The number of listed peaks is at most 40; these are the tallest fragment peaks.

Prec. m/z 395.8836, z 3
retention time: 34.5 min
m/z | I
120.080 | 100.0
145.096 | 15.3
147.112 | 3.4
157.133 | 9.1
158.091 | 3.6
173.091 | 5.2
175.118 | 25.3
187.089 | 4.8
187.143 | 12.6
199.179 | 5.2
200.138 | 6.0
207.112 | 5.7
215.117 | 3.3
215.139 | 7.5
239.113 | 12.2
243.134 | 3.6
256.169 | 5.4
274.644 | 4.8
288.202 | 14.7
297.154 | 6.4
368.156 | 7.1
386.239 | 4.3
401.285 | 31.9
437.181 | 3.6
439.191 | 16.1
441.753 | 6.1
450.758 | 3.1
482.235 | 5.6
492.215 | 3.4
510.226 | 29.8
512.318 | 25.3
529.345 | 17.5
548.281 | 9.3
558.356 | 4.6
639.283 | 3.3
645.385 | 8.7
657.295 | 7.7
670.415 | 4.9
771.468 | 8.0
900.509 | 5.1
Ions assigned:
175.12 → y1 +R
288.20 → y2 +L
401.29 → y3 +L
529.35 → y4 +Q
239.11 → b2 +TH
368.16 → b3 +E
439.19 → b4 +A
510.23 → b5 +A
657.30 → b6 +F
158.09 → y1-NH3
512.32 → y4-NH3
492.22 → b5-H2O
639.28 → b6-H2O
482.24 → a5
120.08 → F immonium
Candidate peptides:
- THEAAFQLLR 99%
Modifications: none
Theoretical neutral mass: 1184.6302 Da
Error: -1.0 ppm
Cleavages seen: 8 of 9
Protein's organism: Caenorhabditis elegans

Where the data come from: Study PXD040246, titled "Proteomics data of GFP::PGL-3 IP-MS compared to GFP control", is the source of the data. Material from Caenorhabditis elegans was analysed. Recorded for this sample: material: embryos; treatment: heat stress (26 °C); extract: GFP-Trap immunoprecipitation. Proteins were cut into peptides with trypsin. These are HCD spectra acquired on Orbitrap Exploris 480.